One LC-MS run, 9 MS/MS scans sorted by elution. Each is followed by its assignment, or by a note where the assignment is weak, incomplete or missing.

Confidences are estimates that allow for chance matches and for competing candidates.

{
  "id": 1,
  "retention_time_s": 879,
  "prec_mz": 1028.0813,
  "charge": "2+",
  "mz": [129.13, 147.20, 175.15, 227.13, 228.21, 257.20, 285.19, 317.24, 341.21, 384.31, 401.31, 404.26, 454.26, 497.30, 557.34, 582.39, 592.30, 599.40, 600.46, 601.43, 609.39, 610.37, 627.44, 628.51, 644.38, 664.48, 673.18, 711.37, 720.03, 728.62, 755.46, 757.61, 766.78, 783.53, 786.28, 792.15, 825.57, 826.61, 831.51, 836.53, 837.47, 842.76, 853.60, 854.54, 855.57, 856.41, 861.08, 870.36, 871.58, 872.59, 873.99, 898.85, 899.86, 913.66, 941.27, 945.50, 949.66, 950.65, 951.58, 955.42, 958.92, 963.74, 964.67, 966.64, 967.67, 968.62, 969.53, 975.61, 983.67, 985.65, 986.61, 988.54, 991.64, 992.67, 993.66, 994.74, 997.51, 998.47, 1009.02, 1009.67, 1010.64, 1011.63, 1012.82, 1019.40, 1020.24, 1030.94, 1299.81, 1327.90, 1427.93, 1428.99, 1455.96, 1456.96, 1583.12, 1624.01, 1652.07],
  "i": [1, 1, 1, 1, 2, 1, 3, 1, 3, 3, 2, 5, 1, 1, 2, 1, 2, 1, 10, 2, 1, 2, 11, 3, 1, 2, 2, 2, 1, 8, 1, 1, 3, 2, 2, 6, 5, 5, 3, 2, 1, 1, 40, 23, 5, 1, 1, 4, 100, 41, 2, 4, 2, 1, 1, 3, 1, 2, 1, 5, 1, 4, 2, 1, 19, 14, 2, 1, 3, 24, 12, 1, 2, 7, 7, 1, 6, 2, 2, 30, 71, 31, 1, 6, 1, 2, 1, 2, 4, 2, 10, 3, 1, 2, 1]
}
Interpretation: not identified

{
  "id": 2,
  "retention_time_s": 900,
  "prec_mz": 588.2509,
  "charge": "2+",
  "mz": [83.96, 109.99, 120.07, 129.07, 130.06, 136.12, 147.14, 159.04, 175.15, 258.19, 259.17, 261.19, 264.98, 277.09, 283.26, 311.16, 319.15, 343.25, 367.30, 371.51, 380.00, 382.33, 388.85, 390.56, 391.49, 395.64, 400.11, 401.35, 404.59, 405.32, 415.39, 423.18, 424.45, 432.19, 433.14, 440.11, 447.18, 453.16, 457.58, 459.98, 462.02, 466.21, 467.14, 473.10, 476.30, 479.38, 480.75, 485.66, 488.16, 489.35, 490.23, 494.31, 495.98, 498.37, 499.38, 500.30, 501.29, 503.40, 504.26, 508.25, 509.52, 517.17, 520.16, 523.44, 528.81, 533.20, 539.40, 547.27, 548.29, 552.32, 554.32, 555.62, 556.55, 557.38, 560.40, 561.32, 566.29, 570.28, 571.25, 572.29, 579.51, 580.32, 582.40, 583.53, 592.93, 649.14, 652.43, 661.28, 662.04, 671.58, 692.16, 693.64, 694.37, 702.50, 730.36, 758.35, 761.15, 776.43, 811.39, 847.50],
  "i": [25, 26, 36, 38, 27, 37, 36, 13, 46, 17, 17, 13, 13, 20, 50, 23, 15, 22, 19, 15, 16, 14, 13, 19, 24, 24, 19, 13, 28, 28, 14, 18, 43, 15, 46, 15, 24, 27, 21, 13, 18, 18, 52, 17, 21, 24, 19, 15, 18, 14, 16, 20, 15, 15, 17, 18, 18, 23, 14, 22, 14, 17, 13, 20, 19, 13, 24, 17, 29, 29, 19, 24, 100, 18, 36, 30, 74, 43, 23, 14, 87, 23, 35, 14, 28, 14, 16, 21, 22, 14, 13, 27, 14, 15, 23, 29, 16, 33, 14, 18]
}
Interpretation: no reliable match

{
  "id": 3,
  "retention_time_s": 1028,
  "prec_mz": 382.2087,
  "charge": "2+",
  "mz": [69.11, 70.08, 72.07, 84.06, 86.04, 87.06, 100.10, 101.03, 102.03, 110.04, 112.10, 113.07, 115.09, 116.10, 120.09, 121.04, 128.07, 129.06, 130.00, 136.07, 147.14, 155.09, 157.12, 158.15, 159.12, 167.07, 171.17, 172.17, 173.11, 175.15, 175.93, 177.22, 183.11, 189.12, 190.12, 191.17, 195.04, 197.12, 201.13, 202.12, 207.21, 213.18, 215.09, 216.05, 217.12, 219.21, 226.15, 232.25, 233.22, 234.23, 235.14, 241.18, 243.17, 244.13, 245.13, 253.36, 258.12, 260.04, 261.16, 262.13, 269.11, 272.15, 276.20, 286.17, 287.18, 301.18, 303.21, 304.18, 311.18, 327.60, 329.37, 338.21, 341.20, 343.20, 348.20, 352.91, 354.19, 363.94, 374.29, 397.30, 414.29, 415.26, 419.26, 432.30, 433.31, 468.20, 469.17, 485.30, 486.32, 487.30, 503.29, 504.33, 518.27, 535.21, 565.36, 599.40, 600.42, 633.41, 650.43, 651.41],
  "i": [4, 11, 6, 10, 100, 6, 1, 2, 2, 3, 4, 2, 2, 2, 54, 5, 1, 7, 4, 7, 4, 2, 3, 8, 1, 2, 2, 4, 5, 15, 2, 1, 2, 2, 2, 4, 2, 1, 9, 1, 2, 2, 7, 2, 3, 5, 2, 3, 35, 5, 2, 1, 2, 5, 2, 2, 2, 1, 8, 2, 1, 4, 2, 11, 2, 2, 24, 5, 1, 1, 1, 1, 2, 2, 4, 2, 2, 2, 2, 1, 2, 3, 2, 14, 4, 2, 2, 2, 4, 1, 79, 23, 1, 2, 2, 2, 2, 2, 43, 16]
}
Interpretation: IFAEAGR
How sure: high
Cleavages seen: 6 of 6
Peak annotations: 175.15 -> y1 | 232.25 -> y2 | 303.21 -> y3 | 432.30 -> y4 | 503.29 -> y5 | 650.43 -> y6 | 261.16 -> b2 | 157.12 -> y1-H2O | 158.15 -> y1-NH3 | 286.17 -> y3-NH3 | 414.29 -> y4-H2O | 415.26 -> y4-NH3 | 486.32 -> y5-NH3 | 243.17 -> b2-H2O | 233.22 -> a2 | 120.09 -> imm F | 487.30 -> y5-NH3 iso1 | 504.33 -> y5 iso1 | 651.41 -> y6 iso1

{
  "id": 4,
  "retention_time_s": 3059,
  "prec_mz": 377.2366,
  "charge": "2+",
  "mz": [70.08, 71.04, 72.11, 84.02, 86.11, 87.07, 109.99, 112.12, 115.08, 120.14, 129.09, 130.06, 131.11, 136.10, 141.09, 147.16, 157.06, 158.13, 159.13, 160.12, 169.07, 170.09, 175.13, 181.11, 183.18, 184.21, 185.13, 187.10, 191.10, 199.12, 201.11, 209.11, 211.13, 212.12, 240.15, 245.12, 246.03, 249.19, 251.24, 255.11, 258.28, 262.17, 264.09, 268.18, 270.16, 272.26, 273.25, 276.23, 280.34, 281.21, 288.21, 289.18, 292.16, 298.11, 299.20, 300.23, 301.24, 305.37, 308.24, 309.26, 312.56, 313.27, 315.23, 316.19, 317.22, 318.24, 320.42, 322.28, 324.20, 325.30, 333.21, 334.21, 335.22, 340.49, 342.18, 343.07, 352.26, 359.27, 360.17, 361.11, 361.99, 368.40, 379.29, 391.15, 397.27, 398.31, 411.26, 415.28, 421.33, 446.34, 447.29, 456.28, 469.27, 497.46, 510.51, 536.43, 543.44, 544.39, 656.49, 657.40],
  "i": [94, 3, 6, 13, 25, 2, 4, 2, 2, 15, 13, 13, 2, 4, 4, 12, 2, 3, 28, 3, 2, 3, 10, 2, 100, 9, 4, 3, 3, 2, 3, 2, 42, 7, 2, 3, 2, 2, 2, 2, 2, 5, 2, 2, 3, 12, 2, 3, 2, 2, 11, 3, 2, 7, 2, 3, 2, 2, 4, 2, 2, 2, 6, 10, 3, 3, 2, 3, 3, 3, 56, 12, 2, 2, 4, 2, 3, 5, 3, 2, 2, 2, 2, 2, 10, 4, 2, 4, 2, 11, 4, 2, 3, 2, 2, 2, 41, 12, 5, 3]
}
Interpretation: none found

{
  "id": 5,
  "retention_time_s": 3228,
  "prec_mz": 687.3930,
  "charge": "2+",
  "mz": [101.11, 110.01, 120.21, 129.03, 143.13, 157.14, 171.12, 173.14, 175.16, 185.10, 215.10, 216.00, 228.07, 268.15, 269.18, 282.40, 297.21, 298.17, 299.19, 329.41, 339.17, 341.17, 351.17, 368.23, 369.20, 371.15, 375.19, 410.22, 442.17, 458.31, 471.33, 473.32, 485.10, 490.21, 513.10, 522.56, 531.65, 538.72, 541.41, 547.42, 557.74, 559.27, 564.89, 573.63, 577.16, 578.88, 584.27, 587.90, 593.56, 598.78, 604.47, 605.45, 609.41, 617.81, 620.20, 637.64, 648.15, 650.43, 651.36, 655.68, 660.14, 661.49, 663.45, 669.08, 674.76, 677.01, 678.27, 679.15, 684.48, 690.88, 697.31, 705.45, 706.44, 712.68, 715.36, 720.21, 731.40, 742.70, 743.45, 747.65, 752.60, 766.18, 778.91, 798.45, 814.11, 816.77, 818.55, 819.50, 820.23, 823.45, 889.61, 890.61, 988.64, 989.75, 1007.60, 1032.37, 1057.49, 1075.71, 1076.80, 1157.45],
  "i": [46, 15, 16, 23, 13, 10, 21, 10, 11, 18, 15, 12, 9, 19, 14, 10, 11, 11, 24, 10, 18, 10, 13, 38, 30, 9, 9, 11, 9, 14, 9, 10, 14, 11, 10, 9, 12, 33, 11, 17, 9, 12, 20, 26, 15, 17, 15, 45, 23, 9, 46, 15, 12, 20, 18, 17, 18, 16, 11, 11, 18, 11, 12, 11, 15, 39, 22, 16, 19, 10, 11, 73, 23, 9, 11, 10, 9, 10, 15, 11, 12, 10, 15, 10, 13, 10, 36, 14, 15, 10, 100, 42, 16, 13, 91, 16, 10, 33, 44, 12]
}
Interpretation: VAQSVAITGPGFVK
How sure: very high
Cleavages seen: 8 of 13
Peak annotations: 547.42 -> y5 | 604.47 -> y6 | 705.45 -> y7 | 818.55 -> y8 | 889.61 -> y9 | 988.64 -> y10 | 1075.71 -> y11 | 538.72 -> y11++ | 171.12 -> b2 | 299.19 -> b3 | 368.23 -> b4-H2O | 143.13 -> a2 | 120.21 -> imm F | 605.45 -> y6 iso1 | 706.44 -> y7 iso1 | 819.50 -> y8 iso1 | 890.61 -> y9 iso1 | 989.75 -> y10 iso1

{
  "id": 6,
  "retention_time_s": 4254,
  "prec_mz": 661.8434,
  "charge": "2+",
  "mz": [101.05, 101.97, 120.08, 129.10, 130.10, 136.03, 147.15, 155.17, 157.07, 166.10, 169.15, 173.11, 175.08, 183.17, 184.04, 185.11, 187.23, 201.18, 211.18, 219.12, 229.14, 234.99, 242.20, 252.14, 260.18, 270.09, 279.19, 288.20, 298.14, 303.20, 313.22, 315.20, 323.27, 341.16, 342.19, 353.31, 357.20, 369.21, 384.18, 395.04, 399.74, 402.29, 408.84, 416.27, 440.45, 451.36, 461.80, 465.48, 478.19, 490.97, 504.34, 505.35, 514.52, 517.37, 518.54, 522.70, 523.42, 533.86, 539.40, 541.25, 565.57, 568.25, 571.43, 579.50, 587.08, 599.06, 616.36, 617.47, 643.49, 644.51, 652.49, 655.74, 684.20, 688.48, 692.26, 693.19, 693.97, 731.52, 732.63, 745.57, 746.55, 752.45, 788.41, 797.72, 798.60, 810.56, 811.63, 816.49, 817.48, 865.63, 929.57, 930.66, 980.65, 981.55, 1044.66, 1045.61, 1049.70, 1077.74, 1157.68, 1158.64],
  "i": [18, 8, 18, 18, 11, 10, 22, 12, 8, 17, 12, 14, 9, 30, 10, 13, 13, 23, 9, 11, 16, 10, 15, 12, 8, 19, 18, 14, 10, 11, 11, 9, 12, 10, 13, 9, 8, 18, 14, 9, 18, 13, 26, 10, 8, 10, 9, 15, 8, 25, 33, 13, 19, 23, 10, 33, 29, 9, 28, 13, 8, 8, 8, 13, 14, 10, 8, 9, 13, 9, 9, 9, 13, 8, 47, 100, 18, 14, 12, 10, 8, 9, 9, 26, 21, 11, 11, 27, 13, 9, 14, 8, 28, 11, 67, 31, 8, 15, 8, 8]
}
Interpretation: SM[+15.9949]LRPSQIDLF
How sure: moderate
Peak annotations: 166.10 -> y1 | 279.19 -> y2 | 234.99 -> b2 | 504.34 -> b4 | 688.48 -> b6 | 816.49 -> b7 | 929.57 -> b8 | 1044.66 -> b9 | 522.70 -> b9++ | 1157.68 -> b10 | 120.08 -> imm F | 505.35 -> b4 iso1 | 817.48 -> b7 iso1 | 930.66 -> b8 iso1 | 1045.61 -> b9 iso1

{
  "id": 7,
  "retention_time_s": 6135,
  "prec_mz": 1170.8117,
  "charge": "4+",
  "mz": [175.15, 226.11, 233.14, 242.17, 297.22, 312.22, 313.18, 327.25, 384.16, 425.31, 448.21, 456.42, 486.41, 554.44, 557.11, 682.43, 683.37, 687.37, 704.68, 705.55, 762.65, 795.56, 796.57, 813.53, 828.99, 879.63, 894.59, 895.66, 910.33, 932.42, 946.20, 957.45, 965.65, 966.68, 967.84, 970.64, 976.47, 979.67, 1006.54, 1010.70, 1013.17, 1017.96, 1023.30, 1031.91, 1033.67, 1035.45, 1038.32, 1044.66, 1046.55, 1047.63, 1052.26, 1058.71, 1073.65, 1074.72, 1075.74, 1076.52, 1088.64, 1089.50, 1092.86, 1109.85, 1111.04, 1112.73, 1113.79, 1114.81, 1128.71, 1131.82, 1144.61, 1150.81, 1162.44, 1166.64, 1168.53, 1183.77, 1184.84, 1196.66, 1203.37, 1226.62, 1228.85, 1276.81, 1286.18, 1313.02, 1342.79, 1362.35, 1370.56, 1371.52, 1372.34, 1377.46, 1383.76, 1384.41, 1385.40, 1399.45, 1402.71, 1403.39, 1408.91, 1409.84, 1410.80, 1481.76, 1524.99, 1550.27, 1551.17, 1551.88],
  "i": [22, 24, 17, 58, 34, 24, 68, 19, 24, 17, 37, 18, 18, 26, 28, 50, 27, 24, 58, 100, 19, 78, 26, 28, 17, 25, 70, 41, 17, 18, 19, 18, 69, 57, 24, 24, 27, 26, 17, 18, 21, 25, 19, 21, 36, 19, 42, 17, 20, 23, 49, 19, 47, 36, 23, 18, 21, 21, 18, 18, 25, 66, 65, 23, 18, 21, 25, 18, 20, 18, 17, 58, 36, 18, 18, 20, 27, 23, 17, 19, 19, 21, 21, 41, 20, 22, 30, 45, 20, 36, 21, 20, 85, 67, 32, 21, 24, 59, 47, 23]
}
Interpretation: no confident match

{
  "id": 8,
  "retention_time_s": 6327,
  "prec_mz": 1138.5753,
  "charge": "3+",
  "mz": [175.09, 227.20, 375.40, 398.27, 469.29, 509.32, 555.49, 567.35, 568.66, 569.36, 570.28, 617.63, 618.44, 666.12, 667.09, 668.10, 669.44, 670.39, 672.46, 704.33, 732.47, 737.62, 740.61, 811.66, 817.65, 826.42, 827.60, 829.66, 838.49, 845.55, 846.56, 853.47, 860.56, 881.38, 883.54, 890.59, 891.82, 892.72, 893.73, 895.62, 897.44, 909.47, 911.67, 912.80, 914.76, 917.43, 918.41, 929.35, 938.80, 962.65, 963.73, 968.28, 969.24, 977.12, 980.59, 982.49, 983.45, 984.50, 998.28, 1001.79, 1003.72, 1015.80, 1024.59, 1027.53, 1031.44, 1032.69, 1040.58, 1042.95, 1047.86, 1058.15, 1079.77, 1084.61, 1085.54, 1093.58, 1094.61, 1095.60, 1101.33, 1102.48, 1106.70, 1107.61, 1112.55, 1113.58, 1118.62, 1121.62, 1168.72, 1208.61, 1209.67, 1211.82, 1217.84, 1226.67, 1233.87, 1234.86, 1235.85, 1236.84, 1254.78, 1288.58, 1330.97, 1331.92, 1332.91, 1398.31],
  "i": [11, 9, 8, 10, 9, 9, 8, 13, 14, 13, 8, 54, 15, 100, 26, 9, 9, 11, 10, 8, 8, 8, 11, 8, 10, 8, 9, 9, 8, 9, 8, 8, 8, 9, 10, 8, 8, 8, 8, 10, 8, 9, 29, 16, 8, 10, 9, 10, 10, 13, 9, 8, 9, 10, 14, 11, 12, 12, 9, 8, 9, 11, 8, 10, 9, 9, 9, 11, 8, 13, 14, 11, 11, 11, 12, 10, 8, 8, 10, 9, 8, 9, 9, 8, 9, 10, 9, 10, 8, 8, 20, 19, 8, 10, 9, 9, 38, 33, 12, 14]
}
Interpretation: GQAGSLAPAGGDAEAWELEGDTPPPGAPLSALLAAR
How sure: very low
Alternatives: VGGPYAVTPSLHVDLGEMIERGHSTTRGHSPR (very low)
More than one peptide fits the precursor and some of the fragments.
Peak annotations for the first candidate: 175.09 -> y1 | 911.67 -> y9 | 1233.87 -> y13 | 617.63 -> y13++ | 1330.97 -> y14 | 666.12 -> y14++ | 567.35 -> b7-H2O | 982.49 -> b12 or y10 | 912.80 -> y9 iso1 | 1234.86 -> y13 iso1 | 1331.92 -> y14 iso1

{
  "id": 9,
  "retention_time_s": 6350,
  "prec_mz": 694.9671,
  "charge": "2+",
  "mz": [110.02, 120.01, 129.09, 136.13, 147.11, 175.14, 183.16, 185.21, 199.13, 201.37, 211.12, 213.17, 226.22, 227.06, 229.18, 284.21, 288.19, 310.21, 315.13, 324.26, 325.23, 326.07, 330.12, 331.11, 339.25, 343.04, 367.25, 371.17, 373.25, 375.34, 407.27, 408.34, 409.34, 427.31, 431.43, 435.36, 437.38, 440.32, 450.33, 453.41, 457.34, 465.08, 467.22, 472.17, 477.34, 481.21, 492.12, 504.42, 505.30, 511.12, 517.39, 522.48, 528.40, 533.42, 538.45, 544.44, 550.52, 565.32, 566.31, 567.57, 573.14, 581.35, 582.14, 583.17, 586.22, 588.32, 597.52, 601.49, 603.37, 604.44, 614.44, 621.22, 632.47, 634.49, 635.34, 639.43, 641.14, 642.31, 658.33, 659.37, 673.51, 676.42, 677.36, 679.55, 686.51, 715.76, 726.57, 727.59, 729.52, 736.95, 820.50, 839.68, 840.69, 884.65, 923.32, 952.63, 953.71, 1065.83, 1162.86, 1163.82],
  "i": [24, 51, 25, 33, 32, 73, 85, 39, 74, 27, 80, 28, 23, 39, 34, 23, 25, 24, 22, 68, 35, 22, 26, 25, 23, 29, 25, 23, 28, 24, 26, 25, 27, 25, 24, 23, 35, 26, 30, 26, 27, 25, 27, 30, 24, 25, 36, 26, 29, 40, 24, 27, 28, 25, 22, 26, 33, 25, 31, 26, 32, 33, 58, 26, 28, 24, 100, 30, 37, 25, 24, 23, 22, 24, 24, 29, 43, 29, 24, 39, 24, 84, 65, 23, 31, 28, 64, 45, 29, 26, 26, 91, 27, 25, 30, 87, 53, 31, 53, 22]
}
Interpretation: LLPLLLEPLVLR
How sure: very high
Cleavages seen: 8 of 11
Peak annotations: 175.14 -> y1 | 288.19 -> y2 | 597.52 -> y5 | 726.57 -> y6 | 839.68 -> y7 | 952.63 -> y8 | 1065.83 -> y9 | 1162.86 -> y10 | 582.14 -> y10++ | 324.26 -> b3 | 437.38 -> b4 | 550.52 -> b5 | 199.13 -> a2 | 409.34 -> a4 | 522.48 -> a5 | 533.42 -> y9++ or b5-NH3 | 840.69 -> y7 iso1 | 953.71 -> y8 iso1 | 1163.82 -> y10 iso1

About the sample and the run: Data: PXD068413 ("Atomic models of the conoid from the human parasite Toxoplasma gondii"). The sample material stems from Toxoplasma gondii. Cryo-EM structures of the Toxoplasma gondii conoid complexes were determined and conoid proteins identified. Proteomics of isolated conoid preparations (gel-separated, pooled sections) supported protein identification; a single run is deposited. Isolated conoid preparation run on 12% Bis-Tris SDS-PAGE, lanes cut into three sections and pooled, in-gel trypsin digestion; 2 h gradient on C18 CSH nanocolumn, Orbitrap Eclipse OT-IT-HCD. Proteins were proteolysed with trypsin. Instrument: Orbitrap Eclipse. Fragment tolerance: 0.5 m/z.